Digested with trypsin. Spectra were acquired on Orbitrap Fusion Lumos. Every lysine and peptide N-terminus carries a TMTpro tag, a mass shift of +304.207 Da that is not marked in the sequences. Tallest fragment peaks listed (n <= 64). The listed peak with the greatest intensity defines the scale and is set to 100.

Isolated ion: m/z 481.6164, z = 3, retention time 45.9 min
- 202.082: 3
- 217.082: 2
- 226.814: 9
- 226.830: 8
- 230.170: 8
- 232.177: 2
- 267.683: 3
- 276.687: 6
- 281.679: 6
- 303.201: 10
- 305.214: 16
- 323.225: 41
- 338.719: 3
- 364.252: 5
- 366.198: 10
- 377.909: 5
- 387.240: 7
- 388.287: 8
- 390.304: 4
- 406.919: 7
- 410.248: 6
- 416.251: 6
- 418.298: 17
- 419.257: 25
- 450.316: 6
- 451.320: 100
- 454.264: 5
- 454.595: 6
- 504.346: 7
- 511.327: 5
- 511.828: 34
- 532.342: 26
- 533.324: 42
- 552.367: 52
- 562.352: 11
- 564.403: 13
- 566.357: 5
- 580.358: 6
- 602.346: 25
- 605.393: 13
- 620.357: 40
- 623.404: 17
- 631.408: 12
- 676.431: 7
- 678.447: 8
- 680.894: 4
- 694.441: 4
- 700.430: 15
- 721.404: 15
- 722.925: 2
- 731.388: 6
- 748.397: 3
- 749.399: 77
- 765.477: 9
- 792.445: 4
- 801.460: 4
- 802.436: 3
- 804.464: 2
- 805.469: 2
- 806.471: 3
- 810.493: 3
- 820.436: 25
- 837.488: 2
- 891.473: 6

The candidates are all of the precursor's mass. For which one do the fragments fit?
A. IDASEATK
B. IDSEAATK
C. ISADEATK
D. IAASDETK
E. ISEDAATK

Answer: B

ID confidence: 0.99
Fragment ions:
* 451.320 = y1
* 749.399 = b4
* 552.367 = y2
* 533.324 = b2
* 620.357 = b3
* 820.436 = b5
* 602.346 = b3-H2O
* 418.298 = b1
* 623.404 = y3
* 305.214 = whole tag
* 721.404 = a4
* 605.393 = y3-H2O
* 303.201 = y3-H2O^2+
* 676.431 = y4-H2O
* 731.388 = b4-H2O
* 891.473 = b6
* 276.687 = y2^2+
* 390.304 = a1
* 694.441 = y4
* 792.445 = a5
* 267.683 = y2-H2O^2+
* 338.719 = y4-H2O^2+
* 217.082 = SE internal
* 805.469 = y5-H2O